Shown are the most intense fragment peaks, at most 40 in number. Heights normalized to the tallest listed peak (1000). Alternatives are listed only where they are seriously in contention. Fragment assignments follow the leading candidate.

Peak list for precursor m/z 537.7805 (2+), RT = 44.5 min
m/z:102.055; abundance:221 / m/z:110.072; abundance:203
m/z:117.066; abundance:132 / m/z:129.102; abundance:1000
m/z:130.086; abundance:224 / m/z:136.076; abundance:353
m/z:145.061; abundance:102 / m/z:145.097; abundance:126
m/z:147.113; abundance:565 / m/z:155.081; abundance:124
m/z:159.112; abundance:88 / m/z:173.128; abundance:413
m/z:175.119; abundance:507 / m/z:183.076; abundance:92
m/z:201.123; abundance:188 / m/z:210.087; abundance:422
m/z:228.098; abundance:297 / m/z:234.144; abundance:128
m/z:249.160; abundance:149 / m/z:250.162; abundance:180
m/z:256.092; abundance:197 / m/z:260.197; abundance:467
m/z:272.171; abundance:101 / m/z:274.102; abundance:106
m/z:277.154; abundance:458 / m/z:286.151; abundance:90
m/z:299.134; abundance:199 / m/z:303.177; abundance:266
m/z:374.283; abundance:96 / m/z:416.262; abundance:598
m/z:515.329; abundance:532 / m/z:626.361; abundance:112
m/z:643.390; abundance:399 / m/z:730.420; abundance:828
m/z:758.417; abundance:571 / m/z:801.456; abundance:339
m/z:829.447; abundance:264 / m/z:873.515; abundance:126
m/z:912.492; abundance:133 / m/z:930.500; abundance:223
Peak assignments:
ion	m/z
y1	175.119
y2	303.177
y3	416.262
y4	515.329
y5	643.390
y6	758.417
y7	829.447
y8	930.500
b2	145.061
y2-NH3	286.151
y5-NH3	626.361
y8-H2O	912.492
b3-H2O	228.098
b4-H2O	299.134
a2	117.066
Peptide: GSTAS(fo)QVLQR - 0.50; alternatively GST(fo)ASQVLQR - 0.35
Too few site-determining ions to place the modification firmly.
From protein: Solute carrier family 25 member 3 (Slc25a3, Q8VEM8) | Taxon: Mus musculus | Precursor neutral mass: 1073.546 Da

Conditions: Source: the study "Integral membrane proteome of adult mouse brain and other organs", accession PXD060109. Material from Mus musculus was analysed. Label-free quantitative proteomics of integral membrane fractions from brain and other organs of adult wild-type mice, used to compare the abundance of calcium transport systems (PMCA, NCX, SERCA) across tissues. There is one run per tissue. Sample details: genotype: wild type; material: forebrain; extract: integral membrane fraction (carbonate-extracted); time: adult. Protein cleavage by trypsin.